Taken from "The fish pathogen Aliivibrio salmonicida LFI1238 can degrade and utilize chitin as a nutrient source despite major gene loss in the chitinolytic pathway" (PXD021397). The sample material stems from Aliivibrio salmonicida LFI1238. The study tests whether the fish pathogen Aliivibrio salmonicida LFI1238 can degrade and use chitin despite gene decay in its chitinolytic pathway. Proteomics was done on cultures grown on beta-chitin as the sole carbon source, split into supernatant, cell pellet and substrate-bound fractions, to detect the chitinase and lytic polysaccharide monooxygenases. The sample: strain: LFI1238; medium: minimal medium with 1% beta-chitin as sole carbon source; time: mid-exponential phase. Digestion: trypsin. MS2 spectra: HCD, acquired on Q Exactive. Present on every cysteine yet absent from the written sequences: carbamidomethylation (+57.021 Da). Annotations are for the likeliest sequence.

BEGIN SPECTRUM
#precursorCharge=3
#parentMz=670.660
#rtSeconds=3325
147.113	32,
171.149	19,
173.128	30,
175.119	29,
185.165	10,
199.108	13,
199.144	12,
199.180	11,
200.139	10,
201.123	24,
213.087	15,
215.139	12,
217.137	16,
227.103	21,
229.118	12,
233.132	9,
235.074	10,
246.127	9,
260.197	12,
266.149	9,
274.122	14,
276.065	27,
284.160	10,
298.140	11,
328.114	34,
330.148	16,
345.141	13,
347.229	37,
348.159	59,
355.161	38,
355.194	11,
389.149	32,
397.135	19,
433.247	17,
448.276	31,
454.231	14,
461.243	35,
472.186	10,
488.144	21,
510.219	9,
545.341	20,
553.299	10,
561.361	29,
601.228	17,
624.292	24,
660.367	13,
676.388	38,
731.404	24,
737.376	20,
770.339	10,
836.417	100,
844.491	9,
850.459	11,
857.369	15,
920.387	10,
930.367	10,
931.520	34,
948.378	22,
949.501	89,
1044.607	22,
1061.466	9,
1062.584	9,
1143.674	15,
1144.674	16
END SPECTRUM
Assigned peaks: 147.113 = y1; 173.128 = a2; 201.123 = b2; 213.087 = int PD; 215.139 = int LT; 229.118 = int DL; 235.074 = int SM[+15.9949]; 246.127 = int CI-CO; 260.197 = y2; 274.122 = int CI; 276.065 = int DC; 284.160 = b3-CH4SO; 328.114 = int PDD; 330.148 = b3-H2O; 347.229 = y3; 348.159 = b3; 389.149 = int DCI; 433.247 = a4; 448.276 = y4; 461.243 = b4; 488.144 = int PDDC; 561.361 = y5; 601.228 = int PDDCI; 676.388 = y6; 770.339 = b7-H2O; 836.417 = y7; 920.387 = a8; 930.367 = b8-H2O; 948.378 = b8; 949.501 = y8; 1061.466 = b9; 1062.584 = y9
Shortlist: {"LSM[+15.9949]LPDDCILCDLTSIK": "firm"}
Calculated mass: 2008.9519 Da | Matched intensity: 62% | Protein match: T-protein (tyrA, B6EGC4) | Precursor neutral mass: 2008.958 Da
Apparently also in the isolation window: MINHQILETPEQVVISLADELKR (4+), giving 175.119 = y1; 545.341 = y4; 624.292 = b5; 660.367 = y5; 731.404 = y6; 737.376 = b6; 844.491 = y7; 850.459 = b7; 931.520 = y8; 1044.607 = y9; 1143.674 = y10